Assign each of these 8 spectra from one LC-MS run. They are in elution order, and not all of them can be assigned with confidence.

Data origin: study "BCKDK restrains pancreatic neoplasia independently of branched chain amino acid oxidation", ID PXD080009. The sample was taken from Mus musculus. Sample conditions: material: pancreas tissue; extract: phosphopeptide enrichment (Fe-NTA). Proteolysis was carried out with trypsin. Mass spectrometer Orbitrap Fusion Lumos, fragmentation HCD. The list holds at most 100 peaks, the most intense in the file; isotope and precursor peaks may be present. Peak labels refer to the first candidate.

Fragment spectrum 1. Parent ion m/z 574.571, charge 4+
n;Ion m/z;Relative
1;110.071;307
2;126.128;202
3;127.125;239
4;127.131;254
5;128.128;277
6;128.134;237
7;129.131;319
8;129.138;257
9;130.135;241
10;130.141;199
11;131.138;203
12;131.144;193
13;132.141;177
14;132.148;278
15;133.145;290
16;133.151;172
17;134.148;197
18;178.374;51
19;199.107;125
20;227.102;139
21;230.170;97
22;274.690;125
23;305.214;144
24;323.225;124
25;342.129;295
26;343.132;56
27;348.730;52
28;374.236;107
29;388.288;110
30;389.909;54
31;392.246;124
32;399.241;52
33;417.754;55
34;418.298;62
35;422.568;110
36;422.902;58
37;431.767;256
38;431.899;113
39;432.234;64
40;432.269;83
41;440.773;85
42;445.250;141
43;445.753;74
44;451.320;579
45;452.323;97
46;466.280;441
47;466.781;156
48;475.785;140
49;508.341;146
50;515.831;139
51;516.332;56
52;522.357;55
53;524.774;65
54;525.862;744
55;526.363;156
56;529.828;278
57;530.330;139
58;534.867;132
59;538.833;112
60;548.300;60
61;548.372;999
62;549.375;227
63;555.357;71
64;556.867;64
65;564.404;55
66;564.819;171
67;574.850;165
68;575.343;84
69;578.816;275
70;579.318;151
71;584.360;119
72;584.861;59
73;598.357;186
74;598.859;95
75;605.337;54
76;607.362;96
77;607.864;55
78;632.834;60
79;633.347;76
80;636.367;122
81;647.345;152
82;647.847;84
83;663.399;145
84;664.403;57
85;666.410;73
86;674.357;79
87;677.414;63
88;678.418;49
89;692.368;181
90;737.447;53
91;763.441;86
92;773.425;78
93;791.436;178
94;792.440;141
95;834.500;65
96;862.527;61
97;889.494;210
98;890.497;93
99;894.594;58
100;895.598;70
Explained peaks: [(451.320, "y1 +K[TMTpro]"), (556.867, "y4++ +QTK[TMTpro]"), (392.246, "b1 +[TMTpro]-S"), (636.367, "b3 +PF"), (305.214, "intact tag"), (126.128, "reporter"), (127.125, "reporter"), (127.131, "reporter"), (128.128, "reporter"), (128.134, "reporter"), (129.131, "reporter"), (129.138, "reporter"), (130.135, "reporter"), (130.141, "reporter"), (131.138, "reporter"), (131.144, "reporter"), (132.141, "reporter"), (132.148, "reporter"), (133.145, "reporter"), (133.151, "reporter"), (134.148, "reporter"), (452.323, "y1 M+1")]
Top hit: [TMTpro]-SPFPGS[Phospho]PEQTK[TMTpro]K[TMTpro]
P(correct): 0.90
Competing matches: none
PTMs: a TMTpro tag on the N-terminus, phosphorylation on S6, a TMTpro tag on K11 and a TMTpro tag on K12
Bonds covered: 4 of 11

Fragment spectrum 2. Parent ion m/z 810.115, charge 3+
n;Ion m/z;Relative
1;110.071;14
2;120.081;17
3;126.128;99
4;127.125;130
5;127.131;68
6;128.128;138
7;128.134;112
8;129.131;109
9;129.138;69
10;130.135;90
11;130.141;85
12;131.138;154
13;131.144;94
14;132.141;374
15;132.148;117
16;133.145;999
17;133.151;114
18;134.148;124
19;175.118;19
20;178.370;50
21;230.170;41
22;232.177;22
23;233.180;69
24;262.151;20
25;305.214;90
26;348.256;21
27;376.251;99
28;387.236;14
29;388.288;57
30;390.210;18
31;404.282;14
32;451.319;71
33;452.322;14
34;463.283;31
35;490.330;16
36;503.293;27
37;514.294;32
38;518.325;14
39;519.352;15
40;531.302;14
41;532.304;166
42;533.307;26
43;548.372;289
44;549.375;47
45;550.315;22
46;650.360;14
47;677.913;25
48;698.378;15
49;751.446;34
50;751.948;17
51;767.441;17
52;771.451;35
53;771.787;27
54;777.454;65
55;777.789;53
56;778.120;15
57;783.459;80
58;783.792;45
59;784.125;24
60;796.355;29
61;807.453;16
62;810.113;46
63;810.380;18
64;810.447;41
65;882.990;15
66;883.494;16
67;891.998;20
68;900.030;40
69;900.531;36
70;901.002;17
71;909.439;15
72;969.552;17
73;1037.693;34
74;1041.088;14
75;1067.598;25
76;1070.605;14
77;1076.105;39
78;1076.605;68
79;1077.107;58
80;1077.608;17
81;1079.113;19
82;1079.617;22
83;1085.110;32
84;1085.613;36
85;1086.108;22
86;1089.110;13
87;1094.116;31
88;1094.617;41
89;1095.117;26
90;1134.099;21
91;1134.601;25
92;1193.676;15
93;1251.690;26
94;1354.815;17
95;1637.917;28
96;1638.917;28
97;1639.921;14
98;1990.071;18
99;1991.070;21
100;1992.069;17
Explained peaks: [(451.319, "y1 +K[TMTpro]"), (548.372, "y2 +P"), (1037.693, "y4 +GK[TMTpro]"), (519.352, "y4++"), (1354.815, "y7 +STE"), (677.913, "y7++"), (751.446, "y8++ +F"), (900.030, "y11++ +PSL"), (376.251, "b1 +[TMTpro]-A"), (463.283, "b2 +S"), (532.304, "b3-H3PO4"), (796.355, "b5-H2O"), (909.439, "b6-H2O"), (891.998, "b12-H3PO4++"), (348.256, "a1"), (777.454, "prec-H3PO4+++"), (810.113, "prec+++"), (490.330, "int(GK[TMTpro])"), (120.081, "imm F"), (305.214, "intact tag"), (126.128, "reporter"), (127.125, "reporter"), (127.131, "reporter"), (128.128, "reporter"), (128.134, "reporter"), (129.131, "reporter"), (129.138, "reporter"), (130.135, "reporter"), (130.141, "reporter"), (131.138, "reporter"), (131.144, "reporter"), (132.141, "reporter"), (132.148, "reporter"), (133.145, "reporter"), (133.151, "reporter"), (134.148, "reporter"), (452.322, "y1 M+1"), (533.307, "b3-H3PO4 M+1"), (549.375, "y2 M+1"), (751.948, "y8++ M+1"), (777.789, "prec-H3PO4+++ M+1"), (778.120, "prec-H3PO4+++ M+2"), (810.447, "prec+++ M+1"), (900.531, "y11++ M+1")]
Top hit: [TMTpro]-ASS[Phospho]PSLFSTEGK[TMTpro]PK[TMTpro]
P(correct): 0.98
Competing matches: none
PTMs: a TMTpro tag on the N-terminus, phosphorylation on S3, a TMTpro tag on K12 and a TMTpro tag on K14
Bonds covered: 8 of 13

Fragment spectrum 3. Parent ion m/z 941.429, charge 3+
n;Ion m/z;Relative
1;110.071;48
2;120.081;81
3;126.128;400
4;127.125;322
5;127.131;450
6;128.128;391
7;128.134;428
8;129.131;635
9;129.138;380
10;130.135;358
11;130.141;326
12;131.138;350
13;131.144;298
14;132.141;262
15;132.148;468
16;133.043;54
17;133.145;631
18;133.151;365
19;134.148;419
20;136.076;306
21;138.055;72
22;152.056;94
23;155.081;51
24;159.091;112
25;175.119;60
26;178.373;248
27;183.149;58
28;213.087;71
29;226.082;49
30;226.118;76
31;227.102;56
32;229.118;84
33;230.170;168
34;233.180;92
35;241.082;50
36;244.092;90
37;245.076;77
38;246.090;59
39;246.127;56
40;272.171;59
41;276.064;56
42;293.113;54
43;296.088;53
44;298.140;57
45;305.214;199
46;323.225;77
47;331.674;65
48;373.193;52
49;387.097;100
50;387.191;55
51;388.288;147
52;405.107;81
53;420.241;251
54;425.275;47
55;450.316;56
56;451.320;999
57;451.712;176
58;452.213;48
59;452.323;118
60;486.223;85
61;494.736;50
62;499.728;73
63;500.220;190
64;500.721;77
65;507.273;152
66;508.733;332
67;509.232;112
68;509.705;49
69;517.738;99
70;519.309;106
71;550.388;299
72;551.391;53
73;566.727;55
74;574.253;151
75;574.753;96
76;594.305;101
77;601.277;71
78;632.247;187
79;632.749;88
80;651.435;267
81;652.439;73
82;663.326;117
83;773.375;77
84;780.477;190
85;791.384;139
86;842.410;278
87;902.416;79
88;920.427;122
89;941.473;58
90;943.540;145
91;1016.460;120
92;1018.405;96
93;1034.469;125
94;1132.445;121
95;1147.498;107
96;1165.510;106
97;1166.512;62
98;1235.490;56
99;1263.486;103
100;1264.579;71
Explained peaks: [(451.320, "y1 +K[TMTpro]"), (550.388, "y2 +V"), (651.435, "y3 +T"), (780.477, "y4 +E"), (943.540, "y5 +Y"), (420.241, "b1 +[TMTpro]-D"), (507.273, "b2 +S"), (594.305, "b3 +S"), (1018.405, "b6 +S[Phospho]QE"), (1132.445, "b7 +N"), (1263.486, "b8 +M"), (663.326, "b4-H3PO4"), (791.384, "b5-H3PO4"), (920.427, "b6-H3PO4"), (1034.469, "b7-H3PO4"), (1165.510, "b8-H3PO4"), (1264.579, "b9-H3PO4"), (1235.490, "a8"), (387.097, "int(EDC[Carbamidomethyl]-H2O)"), (405.107, "int(EDC[Carbamidomethyl])"), (133.043, "imm C(cam)"), (136.076, "imm Y"), (305.214, "intact tag"), (126.128, "reporter"), (127.125, "reporter"), (127.131, "reporter"), (128.128, "reporter"), (128.134, "reporter"), (129.131, "reporter"), (129.138, "reporter"), (130.135, "reporter"), (130.141, "reporter"), (131.138, "reporter"), (131.144, "reporter"), (132.141, "reporter"), (132.148, "reporter"), (133.145, "reporter"), (133.151, "reporter"), (134.148, "reporter"), (452.323, "y1 M+1"), (551.391, "y2 M+1"), (652.439, "y3 M+1"), (1166.512, "b8-H3PO4 M+1")]
Top hit: [TMTpro]-DSSS[Phospho]QENMVEDC[Carbamidomethyl]LYETVK[TMTpro]
P(correct): 0.95
Competing matches: none
PTMs: a TMTpro tag on the N-terminus, phosphorylation on S4, carbamidomethylation on C12 and a TMTpro tag on K18
Bonds covered: 11 of 17

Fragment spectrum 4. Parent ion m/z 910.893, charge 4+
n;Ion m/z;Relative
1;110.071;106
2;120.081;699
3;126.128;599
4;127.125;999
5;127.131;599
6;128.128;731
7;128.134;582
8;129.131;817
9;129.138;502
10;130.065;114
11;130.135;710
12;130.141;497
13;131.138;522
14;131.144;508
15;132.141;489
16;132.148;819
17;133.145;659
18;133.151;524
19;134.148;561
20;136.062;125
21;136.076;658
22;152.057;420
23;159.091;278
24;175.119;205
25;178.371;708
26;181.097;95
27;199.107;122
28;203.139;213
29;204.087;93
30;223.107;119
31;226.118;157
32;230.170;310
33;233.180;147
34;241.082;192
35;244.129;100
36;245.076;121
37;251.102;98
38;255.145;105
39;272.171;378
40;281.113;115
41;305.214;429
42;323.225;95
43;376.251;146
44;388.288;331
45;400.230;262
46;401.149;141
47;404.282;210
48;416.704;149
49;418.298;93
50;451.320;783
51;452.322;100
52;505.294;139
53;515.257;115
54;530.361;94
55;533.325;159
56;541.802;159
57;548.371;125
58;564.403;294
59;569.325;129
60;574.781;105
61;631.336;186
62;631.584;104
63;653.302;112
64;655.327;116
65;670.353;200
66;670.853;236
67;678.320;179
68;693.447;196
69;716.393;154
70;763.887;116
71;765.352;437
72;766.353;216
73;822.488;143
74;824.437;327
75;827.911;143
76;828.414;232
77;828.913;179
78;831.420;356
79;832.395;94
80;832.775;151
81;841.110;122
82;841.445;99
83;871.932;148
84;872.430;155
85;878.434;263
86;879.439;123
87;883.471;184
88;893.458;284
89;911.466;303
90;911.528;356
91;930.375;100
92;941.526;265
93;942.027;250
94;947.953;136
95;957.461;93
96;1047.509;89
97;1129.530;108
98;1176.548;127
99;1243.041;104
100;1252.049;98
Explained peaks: [(175.119, "y1 +R"), (272.171, "y2 +P"), (400.230, "y3 +Q"), (515.257, "y4 +D"), (678.320, "y5 +Y"), (765.352, "y6 +S"), (878.434, "y7 +L"), (376.251, "b1 +[TMTpro]-A"), (505.294, "b2 +E"), (930.375, "b5 +ET[Phospho]D"), (255.145, "y2-NH3"), (832.395, "b5-H3PO4"), (120.081, "imm F"), (136.076, "imm Y"), (305.214, "intact tag"), (126.128, "reporter"), (127.125, "reporter"), (127.131, "reporter"), (128.128, "reporter"), (128.134, "reporter"), (129.131, "reporter"), (129.138, "reporter"), (130.135, "reporter"), (130.141, "reporter"), (131.138, "reporter"), (131.144, "reporter"), (132.141, "reporter"), (132.148, "reporter"), (133.145, "reporter"), (133.151, "reporter"), (134.148, "reporter"), (766.353, "y6 M+1"), (879.439, "y7 M+1")]
Top hit: [TMTpro]-AEET[Phospho]DVDDEFERPTMSFESYLSYDQPR
P(correct): 0.99
Competing matches: none
PTMs: a TMTpro tag on the N-terminus and phosphorylation on T4
Bonds covered: 10 of 26

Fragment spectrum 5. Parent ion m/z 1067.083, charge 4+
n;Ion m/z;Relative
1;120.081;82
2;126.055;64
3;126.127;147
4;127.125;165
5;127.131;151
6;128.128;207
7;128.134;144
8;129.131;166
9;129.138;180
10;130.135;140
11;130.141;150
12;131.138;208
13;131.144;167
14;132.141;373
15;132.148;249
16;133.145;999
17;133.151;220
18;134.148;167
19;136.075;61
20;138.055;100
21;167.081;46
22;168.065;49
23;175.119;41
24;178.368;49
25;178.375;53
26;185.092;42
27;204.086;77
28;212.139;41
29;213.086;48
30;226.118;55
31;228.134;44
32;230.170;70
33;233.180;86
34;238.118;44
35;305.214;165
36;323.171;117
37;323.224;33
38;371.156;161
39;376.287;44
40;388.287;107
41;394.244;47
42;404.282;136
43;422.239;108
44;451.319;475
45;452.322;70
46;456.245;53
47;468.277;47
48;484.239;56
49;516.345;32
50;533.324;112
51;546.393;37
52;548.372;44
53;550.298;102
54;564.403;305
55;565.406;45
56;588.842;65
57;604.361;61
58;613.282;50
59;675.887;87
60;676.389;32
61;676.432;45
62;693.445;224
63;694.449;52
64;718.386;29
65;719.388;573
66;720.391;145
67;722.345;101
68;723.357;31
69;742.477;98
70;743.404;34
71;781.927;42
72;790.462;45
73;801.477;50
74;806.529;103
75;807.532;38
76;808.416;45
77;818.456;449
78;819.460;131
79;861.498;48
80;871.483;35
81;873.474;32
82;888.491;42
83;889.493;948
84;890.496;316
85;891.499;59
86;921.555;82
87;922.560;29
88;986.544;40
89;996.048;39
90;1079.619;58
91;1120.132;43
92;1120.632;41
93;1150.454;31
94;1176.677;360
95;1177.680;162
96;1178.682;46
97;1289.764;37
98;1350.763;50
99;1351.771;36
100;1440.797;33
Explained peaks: [(451.319, "y1 +K[TMTpro]"), (564.403, "y2 +L"), (693.445, "y3 +E"), (806.529, "y4 +L"), (921.555, "y5 +D"), (1079.619, "y7 +SA"), (1176.677, "y8 +P"), (588.842, "y8++"), (1289.764, "y9 +L"), (404.282, "b1 +[TMTpro]-V"), (533.324, "b2 +E"), (604.361, "b3 +A"), (719.388, "b4 +D"), (818.456, "b5 +V"), (889.493, "b6 +A"), (986.544, "b7 +P"), (546.393, "y2-H2O"), (871.483, "b6-H2O"), (1120.132, "b16-H3PO4++"), (376.287, "a1"), (790.462, "a5"), (861.498, "a6"), (167.081, "int(PS-H2O)"), (185.092, "int(PS)"), (213.086, "int(PD)"), (226.118, "int(PQ)"), (228.134, "int(QV)"), (323.171, "int(PPQ)"), (371.156, "int(PSAD)"), (422.239, "int(PPQV)"), (484.239, "int(PSADL)"), (550.298, "int(PPQVQ)"), (613.282, "int(PSADLE)"), (305.214, "intact tag"), (126.127, "reporter"), (127.125, "reporter"), (127.131, "reporter"), (128.128, "reporter"), (128.134, "reporter"), (129.131, "reporter"), (129.138, "reporter"), (130.135, "reporter"), (130.141, "reporter"), (131.138, "reporter"), (131.144, "reporter"), (132.141, "reporter"), (132.148, "reporter"), (133.145, "reporter"), (133.151, "reporter"), (134.148, "reporter"), (452.322, "y1 M+1"), (565.406, "y2 M+1"), (694.449, "y3 M+1"), (720.391, "b4 M+1"), (807.532, "y4 M+1"), (819.460, "b5 M+1"), (890.496, "b6 M+1"), (891.499, "b6 M+2"), (922.560, "y5 M+1"), (1120.632, "b16-H3PO4++ M+1"), (1177.680, "y8 M+1"), (1178.682, "y8 M+2")]
Top hit: [TMTpro]-VEADVAPPQVQGDLK[TMTpro]T[Phospho]PDLSVQLPSADLELK[TMTpro]
P(correct): 0.80
Competing matches: [TMTpro]-VEADVAPPQVQGDLK[TMTpro]TPDLS[Phospho]VQLPSADLELK[TMTpro] (0.20)
The doubt is over which residue is modified.

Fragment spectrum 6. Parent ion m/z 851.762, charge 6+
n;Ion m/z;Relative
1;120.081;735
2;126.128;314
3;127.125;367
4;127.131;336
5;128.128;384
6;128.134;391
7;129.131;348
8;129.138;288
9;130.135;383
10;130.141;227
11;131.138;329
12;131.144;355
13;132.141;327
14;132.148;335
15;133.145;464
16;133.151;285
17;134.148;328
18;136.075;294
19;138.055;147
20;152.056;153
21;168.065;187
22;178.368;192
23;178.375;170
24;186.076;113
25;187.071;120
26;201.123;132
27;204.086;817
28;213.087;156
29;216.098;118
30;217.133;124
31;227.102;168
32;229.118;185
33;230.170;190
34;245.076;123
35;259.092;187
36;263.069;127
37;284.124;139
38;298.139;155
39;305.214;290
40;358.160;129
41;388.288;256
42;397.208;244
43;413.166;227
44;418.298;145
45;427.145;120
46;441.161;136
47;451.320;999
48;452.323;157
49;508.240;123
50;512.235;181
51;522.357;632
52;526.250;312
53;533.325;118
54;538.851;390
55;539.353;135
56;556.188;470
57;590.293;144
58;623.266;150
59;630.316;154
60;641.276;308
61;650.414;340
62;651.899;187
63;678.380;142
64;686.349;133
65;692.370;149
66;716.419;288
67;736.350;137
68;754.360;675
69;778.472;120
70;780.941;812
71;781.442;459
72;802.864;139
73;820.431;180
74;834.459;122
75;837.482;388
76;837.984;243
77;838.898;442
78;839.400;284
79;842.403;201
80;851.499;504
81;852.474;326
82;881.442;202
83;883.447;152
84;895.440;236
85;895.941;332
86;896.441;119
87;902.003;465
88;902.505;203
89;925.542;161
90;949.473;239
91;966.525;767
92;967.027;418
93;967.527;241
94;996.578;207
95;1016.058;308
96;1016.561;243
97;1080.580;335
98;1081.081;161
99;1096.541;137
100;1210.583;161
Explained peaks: [(451.320, "y1 +K[TMTpro]"), (522.357, "y2 +A"), (650.414, "y3 +Q"), (778.472, "y4 +Q"), (925.542, "y5 +F"), (996.578, "y6 +A"), (538.851, "b4++"), (651.899, "b6++ +PE"), (716.419, "b7++ +E"), (780.941, "b8++ +E"), (837.482, "b9++ +I"), (902.003, "b10++ +E"), (966.525, "b11++ +E"), (1016.058, "b12++ +V"), (1080.580, "b13++ +E"), (284.124, "int(DPA)"), (358.160, "int(EEV)"), (397.208, "int(DPAL)"), (413.166, "int(EDPA)"), (120.081, "imm F"), (305.214, "intact tag"), (126.128, "reporter"), (127.125, "reporter"), (127.131, "reporter"), (128.128, "reporter"), (128.134, "reporter"), (129.131, "reporter"), (129.138, "reporter"), (130.135, "reporter"), (130.141, "reporter"), (131.138, "reporter"), (131.144, "reporter"), (132.141, "reporter"), (132.148, "reporter"), (133.145, "reporter"), (133.151, "reporter"), (134.148, "reporter"), (452.323, "y1 M+1"), (539.353, "b4++ M+1"), (781.442, "b8++ M+1"), (837.984, "b9++ M+1"), (902.505, "b10++ M+1"), (967.027, "b11++ M+1"), (967.527, "b11++ M+2"), (1016.561, "b12++ M+1"), (1081.081, "b13++ M+1")]
Top hit: [TMTpro]-K[TMTpro]LPEPEEEIEEVEVSEEEGEDPALDSLS[Phospho]QAIAFQQAK[TMTpro]
P(correct): 0.35
Competing matches: [TMTpro]-K[TMTpro]LPEPEEEIEEVEVS[Phospho]EEEGEDPALDSLSQAIAFQQAK[TMTpro] (0.30); [TMTpro]-K[TMTpro]LPEPEEEIEEVEVSEEEGEDPALDS[Phospho]LSQAIAFQQAK[TMTpro] (0.25)
The doubt is over which residue is modified.

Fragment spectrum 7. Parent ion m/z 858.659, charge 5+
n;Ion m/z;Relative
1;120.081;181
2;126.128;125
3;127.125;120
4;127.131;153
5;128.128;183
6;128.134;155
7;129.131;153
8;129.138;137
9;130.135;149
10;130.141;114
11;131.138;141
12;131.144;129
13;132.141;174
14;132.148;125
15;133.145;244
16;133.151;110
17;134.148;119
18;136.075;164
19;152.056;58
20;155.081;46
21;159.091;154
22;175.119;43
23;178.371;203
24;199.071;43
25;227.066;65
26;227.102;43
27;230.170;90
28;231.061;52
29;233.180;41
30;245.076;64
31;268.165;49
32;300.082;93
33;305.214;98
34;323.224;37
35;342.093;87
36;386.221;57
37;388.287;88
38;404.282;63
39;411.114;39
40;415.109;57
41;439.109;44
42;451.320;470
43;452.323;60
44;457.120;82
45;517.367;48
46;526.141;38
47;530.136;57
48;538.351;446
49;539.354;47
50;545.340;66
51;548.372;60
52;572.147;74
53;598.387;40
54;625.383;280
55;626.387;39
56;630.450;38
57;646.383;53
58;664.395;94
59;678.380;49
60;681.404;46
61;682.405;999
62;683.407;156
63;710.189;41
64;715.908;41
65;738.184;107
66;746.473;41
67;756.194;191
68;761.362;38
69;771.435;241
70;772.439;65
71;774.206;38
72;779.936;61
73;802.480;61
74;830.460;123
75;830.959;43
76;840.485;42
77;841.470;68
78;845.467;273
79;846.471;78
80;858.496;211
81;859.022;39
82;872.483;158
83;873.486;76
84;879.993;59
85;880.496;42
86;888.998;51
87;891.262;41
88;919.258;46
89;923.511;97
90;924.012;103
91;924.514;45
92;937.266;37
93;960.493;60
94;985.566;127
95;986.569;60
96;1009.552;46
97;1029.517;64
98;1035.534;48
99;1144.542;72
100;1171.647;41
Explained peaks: [(175.119, "y1 +R"), (545.340, "y5"), (771.435, "y7 +PE"), (386.221, "y7++"), (872.483, "y8 +T"), (985.566, "y9 +I"), (1171.647, "y10 +W"), (404.282, "b1 +[TMTpro]-V"), (517.367, "b2 +L"), (630.450, "b3 +L"), (888.998, "b13++"), (1009.552, "b16++ +SPG"), (715.908, "b10-H2O++"), (779.936, "b11-H2O++"), (830.460, "b12-H2O++"), (879.993, "b13-H2O++"), (923.511, "b14-H2O++"), (268.165, "int(PGL)"), (159.091, "imm W"), (305.214, "intact tag"), (126.128, "reporter"), (127.125, "reporter"), (127.131, "reporter"), (128.128, "reporter"), (128.134, "reporter"), (129.131, "reporter"), (129.138, "reporter"), (130.135, "reporter"), (130.141, "reporter"), (131.138, "reporter"), (131.144, "reporter"), (132.141, "reporter"), (132.148, "reporter"), (133.145, "reporter"), (133.151, "reporter"), (134.148, "reporter"), (772.439, "y7 M+1"), (830.959, "b12-H2O++ M+1"), (873.486, "y8 M+1"), (880.496, "b13-H2O++ M+1"), (924.012, "b14-H2O++ M+1"), (924.514, "b14-H2O++ M+2"), (986.569, "y9 M+1")]
Top hit: [TMTpro]-VLLSPIRS[Phospho]PTQTVSPGLLC[Carbamidomethyl]GELAENTWITPEGVTLR
P(correct): 0.70
Competing matches: [TMTpro]-VLLS[Phospho]PIRSPTQTVSPGLLC[Carbamidomethyl]GELAENTWITPEGVTLR (0.10); anything else (0.20)
The doubt is over which residue is modified.

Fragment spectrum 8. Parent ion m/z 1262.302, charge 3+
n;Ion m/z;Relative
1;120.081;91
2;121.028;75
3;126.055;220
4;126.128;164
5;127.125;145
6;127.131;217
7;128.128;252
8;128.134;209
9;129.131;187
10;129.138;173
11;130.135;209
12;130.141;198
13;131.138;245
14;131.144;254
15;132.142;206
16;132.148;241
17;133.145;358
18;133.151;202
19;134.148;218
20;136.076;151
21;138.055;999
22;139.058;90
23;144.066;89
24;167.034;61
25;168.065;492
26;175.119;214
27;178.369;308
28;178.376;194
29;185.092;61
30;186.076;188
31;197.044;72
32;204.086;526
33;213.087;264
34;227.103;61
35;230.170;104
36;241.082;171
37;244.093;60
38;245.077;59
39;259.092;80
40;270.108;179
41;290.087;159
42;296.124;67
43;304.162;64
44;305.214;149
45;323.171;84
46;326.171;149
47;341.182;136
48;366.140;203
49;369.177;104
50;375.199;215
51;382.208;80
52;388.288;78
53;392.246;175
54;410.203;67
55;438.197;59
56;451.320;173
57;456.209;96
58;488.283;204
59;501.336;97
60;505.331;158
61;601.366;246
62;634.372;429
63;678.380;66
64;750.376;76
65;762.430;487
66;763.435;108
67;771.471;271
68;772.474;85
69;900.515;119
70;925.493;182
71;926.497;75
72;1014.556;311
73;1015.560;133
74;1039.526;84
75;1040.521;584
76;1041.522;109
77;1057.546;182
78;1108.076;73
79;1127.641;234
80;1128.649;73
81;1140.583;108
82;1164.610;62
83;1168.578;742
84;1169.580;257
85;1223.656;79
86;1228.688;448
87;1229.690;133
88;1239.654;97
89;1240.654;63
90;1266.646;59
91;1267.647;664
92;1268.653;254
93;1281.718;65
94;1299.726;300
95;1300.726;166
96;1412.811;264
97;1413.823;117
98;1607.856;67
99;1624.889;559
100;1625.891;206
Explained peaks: [(175.119, "y1 +R"), (304.162, "y2 +E"), (375.199, "y3 +A"), (488.283, "y4 +L"), (601.366, "y5 +L"), (771.471, "y7 +GI"), (900.515, "y8 +E"), (1014.556, "y9 +N"), (1127.641, "y10 +L"), (1228.688, "y11 +T"), (1299.726, "y12 +A"), (1412.811, "y13 +L"), (1624.889, "y15 +PD"), (392.246, "b1 +[TMTpro]-S"), (505.331, "b2 +L"), (634.372, "b3 +E"), (762.430, "b4 +Q"), (925.493, "b5 +Y"), (1040.521, "b6 +D"), (1168.578, "b7 +Q"), (1267.647, "b8 +V"), (1281.718, "y12-H2O"), (1607.856, "y15-NH3"), (1140.583, "a7"), (1239.654, "a8"), (185.092, "int(PD-CO)"), (213.087, "int(PD)"), (244.093, "int(DQ)"), (270.108, "int(PDG)"), (326.171, "int(LPD)"), (369.177, "int(VPDG)"), (136.076, "imm Y"), (305.214, "intact tag"), (126.128, "reporter"), (127.125, "reporter"), (127.131, "reporter"), (128.128, "reporter"), (128.134, "reporter"), (129.131, "reporter"), (129.138, "reporter"), (130.135, "reporter"), (130.141, "reporter"), (131.138, "reporter"), (131.144, "reporter"), (132.142, "reporter"), (132.148, "reporter"), (133.145, "reporter"), (133.151, "reporter"), (134.148, "reporter"), (763.435, "b4 M+1"), (772.474, "y7 M+1"), (926.497, "b5 M+1"), (1015.560, "y9 M+1"), (1041.522, "b6 M+1"), (1128.649, "y10 M+1"), (1169.580, "b7 M+1"), (1229.690, "y11 M+1"), (1240.654, "a8 M+1"), (1268.653, "b8 M+1"), (1300.726, "y12 M+1"), (1413.823, "y13 M+1"), (1625.891, "y15 M+1")]
Top hit: [TMTpro]-SLEQYDQVPDGVS[Phospho]GTSLPDLATLNEGILLAER
P(correct): 0.45
Competing matches: [TMTpro]-SLEQYDQVPDGVSGTS[Phospho]LPDLATLNEGILLAER (0.35); [TMTpro]-SLEQYDQVPDGVSGT[Phospho]SLPDLATLNEGILLAER (0.15)
The doubt is over which residue is modified.